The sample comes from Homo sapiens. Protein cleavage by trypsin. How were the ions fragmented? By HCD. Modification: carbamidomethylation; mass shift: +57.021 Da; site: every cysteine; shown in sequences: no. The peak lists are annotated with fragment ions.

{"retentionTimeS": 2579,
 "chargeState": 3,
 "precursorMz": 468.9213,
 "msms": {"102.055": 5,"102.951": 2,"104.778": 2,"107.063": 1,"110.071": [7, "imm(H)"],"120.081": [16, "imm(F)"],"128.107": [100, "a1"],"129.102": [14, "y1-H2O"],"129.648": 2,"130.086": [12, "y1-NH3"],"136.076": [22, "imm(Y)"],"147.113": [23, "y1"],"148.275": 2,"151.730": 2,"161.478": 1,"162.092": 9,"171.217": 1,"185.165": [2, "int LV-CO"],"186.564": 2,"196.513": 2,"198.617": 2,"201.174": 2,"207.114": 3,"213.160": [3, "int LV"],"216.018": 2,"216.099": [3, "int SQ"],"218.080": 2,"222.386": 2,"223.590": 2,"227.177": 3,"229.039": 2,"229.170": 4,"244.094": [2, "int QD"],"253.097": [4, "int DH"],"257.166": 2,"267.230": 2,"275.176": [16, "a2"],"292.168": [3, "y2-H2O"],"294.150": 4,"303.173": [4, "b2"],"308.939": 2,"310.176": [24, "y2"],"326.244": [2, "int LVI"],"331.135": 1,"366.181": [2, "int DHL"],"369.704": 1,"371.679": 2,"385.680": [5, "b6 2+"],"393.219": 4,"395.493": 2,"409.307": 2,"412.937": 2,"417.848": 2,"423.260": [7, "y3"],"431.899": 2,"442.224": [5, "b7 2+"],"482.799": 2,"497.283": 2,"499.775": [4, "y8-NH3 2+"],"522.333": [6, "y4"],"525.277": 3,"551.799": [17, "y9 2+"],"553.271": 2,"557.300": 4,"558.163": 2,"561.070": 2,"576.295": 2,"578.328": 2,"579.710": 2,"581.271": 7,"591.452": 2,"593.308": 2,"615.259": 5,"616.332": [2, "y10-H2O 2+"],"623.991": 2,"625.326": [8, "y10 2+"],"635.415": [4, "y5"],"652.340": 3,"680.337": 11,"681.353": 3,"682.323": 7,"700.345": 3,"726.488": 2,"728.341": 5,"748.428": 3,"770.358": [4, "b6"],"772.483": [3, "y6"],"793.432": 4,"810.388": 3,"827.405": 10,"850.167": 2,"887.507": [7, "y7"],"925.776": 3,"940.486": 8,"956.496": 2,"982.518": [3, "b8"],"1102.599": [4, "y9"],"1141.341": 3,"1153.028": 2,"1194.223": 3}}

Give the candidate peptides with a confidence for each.
(ac)-LFSQDHLVIYK - secure

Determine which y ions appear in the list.
y1, y2, y3, y4, y5, y6, y7, y9 and y10.

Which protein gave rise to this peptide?
ADP-ribose pyrophosphatase, mitochondrial (NUDT9, Q9BW91), residues 256 to 266.